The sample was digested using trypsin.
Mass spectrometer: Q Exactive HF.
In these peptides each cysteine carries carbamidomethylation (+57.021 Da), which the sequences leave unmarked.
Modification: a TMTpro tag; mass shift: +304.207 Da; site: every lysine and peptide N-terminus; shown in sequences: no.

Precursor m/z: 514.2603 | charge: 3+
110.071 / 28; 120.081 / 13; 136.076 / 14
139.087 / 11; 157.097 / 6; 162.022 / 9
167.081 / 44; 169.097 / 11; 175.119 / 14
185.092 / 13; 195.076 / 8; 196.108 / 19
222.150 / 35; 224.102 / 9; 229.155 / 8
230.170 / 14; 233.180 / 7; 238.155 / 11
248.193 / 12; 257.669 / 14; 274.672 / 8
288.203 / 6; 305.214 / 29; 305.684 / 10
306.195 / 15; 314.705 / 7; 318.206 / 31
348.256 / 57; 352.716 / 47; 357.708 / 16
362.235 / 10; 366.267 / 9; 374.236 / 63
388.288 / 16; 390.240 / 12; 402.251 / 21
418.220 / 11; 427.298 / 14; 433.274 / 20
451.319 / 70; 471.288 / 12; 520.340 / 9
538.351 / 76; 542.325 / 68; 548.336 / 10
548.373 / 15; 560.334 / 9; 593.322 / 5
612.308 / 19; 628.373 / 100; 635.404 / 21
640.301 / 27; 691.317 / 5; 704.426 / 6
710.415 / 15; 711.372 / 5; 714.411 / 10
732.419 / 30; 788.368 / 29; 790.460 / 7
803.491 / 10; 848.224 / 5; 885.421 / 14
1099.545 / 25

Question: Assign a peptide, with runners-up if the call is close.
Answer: S(ph)PAVS(ph)PSK (0.99)

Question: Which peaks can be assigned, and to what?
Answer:
mz,ion
451.319,y1
538.351,y2
635.404,y3
318.206,y3^2
640.301,b3
520.340,y2-18
704.426,y4-98
352.716,y4-98^2
803.491,y5-98
402.251,y5-98^2
471.288,b2-98
542.325,b3-98
612.308,a3
305.214,whole tag

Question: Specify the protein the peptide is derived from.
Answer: Beta-adducin (Add2, Q05764), residues 614 to 621.